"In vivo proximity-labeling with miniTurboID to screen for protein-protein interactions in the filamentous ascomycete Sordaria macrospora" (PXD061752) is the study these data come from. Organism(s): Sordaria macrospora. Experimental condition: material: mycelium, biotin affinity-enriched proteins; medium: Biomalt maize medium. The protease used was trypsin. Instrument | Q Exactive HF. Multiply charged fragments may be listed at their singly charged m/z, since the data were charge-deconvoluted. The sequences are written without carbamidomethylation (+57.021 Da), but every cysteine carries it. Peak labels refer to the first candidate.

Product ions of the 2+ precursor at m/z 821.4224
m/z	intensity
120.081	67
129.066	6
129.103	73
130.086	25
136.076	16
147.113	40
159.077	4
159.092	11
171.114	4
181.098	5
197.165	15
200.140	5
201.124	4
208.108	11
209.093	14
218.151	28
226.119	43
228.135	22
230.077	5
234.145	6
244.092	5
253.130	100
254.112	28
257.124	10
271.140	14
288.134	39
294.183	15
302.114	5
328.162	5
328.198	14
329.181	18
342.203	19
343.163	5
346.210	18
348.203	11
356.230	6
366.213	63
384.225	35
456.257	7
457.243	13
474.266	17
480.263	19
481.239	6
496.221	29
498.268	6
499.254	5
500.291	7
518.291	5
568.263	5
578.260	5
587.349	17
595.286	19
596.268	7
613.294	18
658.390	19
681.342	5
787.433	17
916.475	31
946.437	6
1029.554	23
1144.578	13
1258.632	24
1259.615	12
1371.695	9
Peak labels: y1 = 147.113; y2 = 218.151; y3 = 346.210; y4 = 474.266; y5 = 587.349; y6 = 658.390; y7 = 787.433; y8 = 916.475; y9 = 1029.554; y10 = 1144.578; y11 = 1258.632; b2 = 271.140; b3 = 384.225; b4 = 498.268; b5 = 613.294; y1-H2O = 129.103; y1-NH3 = 130.086; y2-H2O = 200.140; y2-NH3 = 201.124; y3-H2O = 328.198; y3-NH3 = 329.181; y4-H2O = 456.257; y4-NH3 = 457.243; b2-H2O = 253.130; b2-NH3 = 254.112; b3-H2O = 366.213; b4-H2O = 480.263; b4-NH3 = 481.239; b5-H2O = 595.286; b5-NH3 = 596.268; a3 = 356.230; int(LN) = 228.135; int(ND) = 230.077; int(QQ) = 257.124; int(QQA) = 328.162; int(LND) = 343.163
Proposed peptide: (+27.99)-NKLNDLEEALQQAK
Reliability: 0.90
Modifications: formylation on the N-terminus
Formula: C69H116N20O26
Mass error: -4.1 ppm
Matched intensity: 67%
Bonds covered: 12 of 13
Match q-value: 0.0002
Taxon: Homo sapiens
Measured neutral mass: 1640.830 Da